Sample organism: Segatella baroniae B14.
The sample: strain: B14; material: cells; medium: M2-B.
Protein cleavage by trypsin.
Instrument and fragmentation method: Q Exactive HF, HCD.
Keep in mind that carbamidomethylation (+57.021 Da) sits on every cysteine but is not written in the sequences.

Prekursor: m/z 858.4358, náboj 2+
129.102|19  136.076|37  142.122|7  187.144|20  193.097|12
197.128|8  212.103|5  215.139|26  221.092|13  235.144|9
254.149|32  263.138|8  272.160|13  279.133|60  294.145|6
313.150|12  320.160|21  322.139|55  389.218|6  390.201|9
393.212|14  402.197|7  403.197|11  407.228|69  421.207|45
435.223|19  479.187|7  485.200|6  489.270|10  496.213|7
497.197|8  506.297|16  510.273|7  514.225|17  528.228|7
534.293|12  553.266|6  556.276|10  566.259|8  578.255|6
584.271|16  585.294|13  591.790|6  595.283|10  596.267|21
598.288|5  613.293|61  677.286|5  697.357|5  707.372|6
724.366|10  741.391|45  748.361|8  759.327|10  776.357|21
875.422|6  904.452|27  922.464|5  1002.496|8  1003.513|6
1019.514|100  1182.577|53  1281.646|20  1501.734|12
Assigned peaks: 279.133 [y2 +PY], 407.228 [y3 +K], 506.297 [y4 +V], 707.372 [y6 +SN], 922.464 [y8 +NT], 1019.514 [y9 +P], 1182.577 [y10 +Y], 591.790 [y10++], 1281.646 [y11 +V], 1501.734 [y13 +GY], 215.139 [b2 +IT], 272.160 [b3 +G], 435.223 [b4 +Y], 534.293 [b5 +V], 697.357 [b6 +Y], 389.218 [y3-H2O], 390.201 [y3-NH3], 489.270 [y4-NH3], 904.452 [y8-H2O], 1002.496 [y9-NH3], 197.128 [b2-H2O], 254.149 [b3-H2O], 187.144 [a2], 193.097 [internal GY-CO], 212.103 [internal PN], 221.092 [internal GY], 235.144 [internal YV-CO], 263.138 [internal YV], 313.150 [internal PNT], 320.160 [internal GYV], 322.139 [internal TGY], 402.197 [internal TSNV], 421.207 [internal TGYV], 514.225 [internal PNTSN], 613.293 [internal PNTSNV], 136.076 [imm(Y)]
Match: ITGYVYPNTSNVKPY 0.99
Mods: none | Formula: C80H118N18O24 | Precursor mass error: +0.2 ppm | Matched intensity: 73% | Bonds covered: 10 of 14 | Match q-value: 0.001 | From protein: Uncharacterized protein (PBR_0667, D8DZR0) | Position in protein: 314-328 | Organism: Segatella baroniae